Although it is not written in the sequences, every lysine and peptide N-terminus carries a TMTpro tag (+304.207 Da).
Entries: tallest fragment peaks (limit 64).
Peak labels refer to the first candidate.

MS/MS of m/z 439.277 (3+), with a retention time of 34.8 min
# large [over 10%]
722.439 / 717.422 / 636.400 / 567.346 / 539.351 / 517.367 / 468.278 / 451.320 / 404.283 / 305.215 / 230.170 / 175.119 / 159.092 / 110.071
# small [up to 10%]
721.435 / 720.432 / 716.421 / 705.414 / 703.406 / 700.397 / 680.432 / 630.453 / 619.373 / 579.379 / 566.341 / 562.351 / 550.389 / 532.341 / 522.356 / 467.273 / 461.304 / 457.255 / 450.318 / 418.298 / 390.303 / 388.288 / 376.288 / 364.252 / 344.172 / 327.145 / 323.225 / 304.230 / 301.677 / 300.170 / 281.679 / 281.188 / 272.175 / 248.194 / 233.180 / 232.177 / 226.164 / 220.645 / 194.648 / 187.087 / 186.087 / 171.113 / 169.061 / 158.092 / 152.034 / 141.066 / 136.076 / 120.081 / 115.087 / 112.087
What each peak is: 451.320 [y1]; 226.164 [y1++]; 550.389 [y2]; 562.351 [b3]; 619.373 [b4]; 680.432 [y3-NH3]; 364.252 [a1]; 120.081 [imm F]; 305.215 [intact tag]
Proposed sequence: SGLGFVK (90%)
Modified residues: only the fixed ones
Elemental formula: C49[13C]14H104N10[15N]4O15
Matched intensity: 19%
Protein match: Little elongation complex subunit 1 (ICE1, Q9Y2F5)
Location: 781-787
Organism: Homo sapiens
Residues whose order the peaks leave open: S1-L3

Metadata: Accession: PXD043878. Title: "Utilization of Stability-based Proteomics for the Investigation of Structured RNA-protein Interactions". The sample analysed here came from Homo sapiens. Sample details: strain: LNCaP; material: nuclear lysate. Digest: trypsin. Measured on Orbitrap Exploris 480 (HCD).